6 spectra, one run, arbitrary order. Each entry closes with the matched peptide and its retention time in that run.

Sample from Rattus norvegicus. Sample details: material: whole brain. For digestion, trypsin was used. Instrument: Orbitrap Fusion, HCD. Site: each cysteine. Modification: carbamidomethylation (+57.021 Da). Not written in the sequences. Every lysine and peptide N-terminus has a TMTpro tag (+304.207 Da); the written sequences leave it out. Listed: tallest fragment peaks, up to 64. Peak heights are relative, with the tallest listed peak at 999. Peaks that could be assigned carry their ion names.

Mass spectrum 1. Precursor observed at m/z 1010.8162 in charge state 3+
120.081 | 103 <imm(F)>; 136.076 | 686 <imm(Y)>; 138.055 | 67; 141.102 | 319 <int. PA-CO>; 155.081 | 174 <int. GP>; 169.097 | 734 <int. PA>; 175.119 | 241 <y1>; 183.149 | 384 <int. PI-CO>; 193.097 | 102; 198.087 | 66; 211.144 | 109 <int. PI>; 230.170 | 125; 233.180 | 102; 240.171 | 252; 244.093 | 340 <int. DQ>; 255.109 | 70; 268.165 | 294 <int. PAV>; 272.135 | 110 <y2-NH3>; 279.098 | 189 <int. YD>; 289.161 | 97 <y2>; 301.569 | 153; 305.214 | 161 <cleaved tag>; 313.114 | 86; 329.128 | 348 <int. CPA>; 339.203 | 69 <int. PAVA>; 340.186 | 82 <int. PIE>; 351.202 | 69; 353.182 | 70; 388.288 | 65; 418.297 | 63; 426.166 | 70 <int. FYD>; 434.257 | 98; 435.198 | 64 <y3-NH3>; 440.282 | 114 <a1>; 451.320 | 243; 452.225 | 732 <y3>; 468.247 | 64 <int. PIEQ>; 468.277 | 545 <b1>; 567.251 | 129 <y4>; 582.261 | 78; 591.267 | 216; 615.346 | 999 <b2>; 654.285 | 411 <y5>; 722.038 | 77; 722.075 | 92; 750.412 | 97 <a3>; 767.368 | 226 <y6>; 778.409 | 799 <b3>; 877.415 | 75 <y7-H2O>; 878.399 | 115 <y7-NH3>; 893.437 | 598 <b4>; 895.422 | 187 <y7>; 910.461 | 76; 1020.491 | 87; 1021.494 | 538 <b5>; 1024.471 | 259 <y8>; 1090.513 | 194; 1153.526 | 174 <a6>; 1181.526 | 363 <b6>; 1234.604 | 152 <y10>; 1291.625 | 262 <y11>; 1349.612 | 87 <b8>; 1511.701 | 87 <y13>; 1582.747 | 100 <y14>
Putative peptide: YFYDQCPAVAGYGPIEQLSDYNR, high
Eluted at 79.7 min

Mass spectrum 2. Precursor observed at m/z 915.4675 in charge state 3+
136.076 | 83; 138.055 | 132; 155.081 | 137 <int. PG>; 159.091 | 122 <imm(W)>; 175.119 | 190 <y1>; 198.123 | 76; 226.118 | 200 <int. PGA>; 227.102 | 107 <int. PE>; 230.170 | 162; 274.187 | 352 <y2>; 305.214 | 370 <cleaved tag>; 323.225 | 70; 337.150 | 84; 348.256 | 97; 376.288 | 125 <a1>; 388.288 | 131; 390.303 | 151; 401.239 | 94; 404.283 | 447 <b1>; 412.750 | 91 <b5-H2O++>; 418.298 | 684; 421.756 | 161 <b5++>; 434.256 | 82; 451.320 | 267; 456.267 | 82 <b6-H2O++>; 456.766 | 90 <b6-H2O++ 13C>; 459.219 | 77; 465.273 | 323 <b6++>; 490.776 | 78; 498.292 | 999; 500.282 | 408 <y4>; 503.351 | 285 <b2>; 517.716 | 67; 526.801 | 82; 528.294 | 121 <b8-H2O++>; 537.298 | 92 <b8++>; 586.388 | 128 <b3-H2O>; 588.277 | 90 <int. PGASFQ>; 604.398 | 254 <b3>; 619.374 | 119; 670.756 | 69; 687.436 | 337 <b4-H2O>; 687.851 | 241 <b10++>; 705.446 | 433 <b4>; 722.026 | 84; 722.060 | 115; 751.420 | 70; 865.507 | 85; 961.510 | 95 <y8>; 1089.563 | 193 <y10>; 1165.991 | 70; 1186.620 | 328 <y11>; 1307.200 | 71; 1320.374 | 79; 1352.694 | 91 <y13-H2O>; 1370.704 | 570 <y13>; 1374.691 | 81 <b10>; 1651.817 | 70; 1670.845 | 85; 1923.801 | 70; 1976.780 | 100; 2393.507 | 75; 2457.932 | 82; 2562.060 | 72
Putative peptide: VVTTHSSGWDPSPGASFQVPEVR, high
Eluted at 60.3 min

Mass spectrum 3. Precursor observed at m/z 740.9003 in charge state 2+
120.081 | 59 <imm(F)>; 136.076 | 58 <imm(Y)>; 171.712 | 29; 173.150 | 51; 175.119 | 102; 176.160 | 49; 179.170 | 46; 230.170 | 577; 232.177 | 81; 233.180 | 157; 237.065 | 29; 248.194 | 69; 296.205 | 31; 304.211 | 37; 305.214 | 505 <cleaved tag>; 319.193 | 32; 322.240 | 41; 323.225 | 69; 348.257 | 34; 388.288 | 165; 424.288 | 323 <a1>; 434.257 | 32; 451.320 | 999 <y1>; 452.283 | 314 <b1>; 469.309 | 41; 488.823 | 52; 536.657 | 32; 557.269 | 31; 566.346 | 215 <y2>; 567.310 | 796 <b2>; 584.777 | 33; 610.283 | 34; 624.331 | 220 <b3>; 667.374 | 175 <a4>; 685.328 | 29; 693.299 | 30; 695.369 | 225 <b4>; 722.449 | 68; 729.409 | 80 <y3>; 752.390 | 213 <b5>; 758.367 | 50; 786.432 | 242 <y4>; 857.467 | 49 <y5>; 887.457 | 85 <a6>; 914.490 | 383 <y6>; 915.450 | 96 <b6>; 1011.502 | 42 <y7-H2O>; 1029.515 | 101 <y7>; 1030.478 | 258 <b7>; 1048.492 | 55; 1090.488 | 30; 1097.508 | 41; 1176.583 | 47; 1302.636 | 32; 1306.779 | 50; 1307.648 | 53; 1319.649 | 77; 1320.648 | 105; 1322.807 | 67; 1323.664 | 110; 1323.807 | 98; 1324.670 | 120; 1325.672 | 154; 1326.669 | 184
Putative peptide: FDGAGYDK, high
Eluted at 34.5 min

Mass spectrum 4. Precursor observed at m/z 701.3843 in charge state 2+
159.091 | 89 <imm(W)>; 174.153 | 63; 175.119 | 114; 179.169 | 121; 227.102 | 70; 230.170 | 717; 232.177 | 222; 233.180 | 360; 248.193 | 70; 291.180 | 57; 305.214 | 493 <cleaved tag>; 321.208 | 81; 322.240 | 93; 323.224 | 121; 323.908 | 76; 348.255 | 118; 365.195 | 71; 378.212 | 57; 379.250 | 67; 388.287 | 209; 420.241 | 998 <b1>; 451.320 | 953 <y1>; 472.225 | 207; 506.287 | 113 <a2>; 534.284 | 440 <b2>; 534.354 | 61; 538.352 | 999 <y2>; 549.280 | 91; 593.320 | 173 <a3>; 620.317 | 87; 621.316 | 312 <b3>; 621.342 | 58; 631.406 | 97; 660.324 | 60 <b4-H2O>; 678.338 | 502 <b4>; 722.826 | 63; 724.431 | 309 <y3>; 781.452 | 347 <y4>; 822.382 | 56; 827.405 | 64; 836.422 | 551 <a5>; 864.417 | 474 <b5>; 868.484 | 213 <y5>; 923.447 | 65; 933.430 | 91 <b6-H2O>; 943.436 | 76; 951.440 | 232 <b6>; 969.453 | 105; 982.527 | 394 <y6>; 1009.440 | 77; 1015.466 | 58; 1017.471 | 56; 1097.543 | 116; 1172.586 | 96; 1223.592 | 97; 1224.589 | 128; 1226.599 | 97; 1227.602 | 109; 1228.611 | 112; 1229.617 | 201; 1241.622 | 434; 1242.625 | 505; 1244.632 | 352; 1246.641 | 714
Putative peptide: DNSGWSK, high
Eluted at 22.2 min

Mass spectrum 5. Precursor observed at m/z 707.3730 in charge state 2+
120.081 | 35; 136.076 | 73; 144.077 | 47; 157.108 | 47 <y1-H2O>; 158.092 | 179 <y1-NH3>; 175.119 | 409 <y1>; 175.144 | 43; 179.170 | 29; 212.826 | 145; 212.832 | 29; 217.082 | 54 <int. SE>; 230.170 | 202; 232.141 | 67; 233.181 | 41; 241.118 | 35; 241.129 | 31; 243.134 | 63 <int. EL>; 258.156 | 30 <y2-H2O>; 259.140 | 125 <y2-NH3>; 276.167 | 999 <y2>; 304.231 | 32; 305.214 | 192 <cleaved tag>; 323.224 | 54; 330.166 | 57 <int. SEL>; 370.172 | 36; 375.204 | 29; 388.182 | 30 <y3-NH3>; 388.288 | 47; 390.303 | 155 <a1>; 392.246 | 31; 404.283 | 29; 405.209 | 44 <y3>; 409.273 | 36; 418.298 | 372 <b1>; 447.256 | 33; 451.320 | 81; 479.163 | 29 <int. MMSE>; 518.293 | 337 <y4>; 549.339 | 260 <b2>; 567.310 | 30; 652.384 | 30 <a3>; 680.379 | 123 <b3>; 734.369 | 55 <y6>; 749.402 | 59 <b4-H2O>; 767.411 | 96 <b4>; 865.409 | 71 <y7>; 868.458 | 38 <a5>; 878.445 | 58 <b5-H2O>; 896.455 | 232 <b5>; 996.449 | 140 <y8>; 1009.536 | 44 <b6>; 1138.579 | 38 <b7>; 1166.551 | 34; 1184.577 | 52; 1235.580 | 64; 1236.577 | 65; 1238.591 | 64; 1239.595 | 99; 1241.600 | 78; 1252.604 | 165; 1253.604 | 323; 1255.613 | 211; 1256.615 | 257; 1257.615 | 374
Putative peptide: LMMSELETR, high
Eluted at 54.4 min

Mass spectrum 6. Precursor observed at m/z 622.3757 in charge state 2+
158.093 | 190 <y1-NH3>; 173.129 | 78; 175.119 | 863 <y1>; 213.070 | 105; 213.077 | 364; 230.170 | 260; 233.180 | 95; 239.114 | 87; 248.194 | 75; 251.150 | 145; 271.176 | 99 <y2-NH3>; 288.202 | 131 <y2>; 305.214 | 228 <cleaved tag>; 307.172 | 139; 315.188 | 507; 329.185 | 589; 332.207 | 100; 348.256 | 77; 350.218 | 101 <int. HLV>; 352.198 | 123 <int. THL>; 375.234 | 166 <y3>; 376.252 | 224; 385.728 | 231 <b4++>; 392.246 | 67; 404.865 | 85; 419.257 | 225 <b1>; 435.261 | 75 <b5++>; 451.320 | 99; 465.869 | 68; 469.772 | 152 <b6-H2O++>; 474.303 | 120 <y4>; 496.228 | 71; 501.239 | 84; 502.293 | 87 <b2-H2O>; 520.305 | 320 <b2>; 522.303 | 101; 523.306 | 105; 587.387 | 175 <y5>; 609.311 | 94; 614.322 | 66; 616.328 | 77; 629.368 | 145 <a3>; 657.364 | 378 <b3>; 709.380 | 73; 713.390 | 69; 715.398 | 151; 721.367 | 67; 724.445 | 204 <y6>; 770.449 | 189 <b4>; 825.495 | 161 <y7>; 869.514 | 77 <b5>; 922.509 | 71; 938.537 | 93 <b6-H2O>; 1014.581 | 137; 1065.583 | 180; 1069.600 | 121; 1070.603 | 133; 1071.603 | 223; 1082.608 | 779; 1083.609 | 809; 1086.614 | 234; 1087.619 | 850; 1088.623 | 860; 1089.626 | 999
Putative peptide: NTHLVSLR, high
Eluted at 19.8 min